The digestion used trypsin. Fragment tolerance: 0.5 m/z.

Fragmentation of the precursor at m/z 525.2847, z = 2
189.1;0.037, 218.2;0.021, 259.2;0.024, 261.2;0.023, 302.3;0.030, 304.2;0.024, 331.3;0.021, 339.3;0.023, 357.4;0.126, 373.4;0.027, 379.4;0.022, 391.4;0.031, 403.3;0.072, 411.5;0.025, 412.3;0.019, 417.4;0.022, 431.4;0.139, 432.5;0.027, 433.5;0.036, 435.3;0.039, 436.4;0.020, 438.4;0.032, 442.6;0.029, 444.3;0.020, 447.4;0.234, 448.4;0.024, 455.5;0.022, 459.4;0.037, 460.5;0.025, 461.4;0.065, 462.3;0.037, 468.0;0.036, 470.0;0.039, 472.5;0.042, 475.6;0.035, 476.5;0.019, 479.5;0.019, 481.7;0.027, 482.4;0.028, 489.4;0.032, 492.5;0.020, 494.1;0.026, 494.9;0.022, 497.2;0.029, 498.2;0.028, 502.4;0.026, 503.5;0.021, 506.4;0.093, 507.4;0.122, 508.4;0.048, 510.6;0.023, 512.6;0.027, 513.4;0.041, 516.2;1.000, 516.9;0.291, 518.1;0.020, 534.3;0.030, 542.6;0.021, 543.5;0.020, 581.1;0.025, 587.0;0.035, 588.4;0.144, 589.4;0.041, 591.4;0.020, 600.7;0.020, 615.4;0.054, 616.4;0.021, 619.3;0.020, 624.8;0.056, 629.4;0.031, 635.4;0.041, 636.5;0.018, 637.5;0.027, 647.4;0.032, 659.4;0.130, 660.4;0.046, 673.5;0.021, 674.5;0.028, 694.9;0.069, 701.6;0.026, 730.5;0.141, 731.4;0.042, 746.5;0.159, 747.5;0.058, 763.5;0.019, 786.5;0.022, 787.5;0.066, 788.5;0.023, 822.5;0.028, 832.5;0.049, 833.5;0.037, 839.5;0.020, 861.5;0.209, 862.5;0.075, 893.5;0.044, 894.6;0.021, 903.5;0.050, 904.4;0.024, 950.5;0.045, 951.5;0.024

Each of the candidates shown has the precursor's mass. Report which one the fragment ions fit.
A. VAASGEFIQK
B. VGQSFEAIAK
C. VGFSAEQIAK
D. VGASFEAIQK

C (VGFSAEQIAK).

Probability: 99%
Peak identities: 516.2 -> p-H2O++, 447.4 -> y8++, 746.5 -> y7+, 588.4 -> y5+, 659.4 -> y6+, 747.5 -> y7+ M+1, 903.5 -> b9+, 832.5 -> b8+, 660.4 -> y6+ M+1, 950.5 -> y9+, 893.5 -> y8+, 589.4 -> y5+ M+1, 459.4 -> y4+, 304.2 -> b3+, 904.4 -> b9+ M+1, 951.5 -> y9+ M+1, 331.3 -> y3+, 218.2 -> y2+, 894.6 -> y8+ M+1, 444.3 -> b5-H2O+, 591.4 -> b6+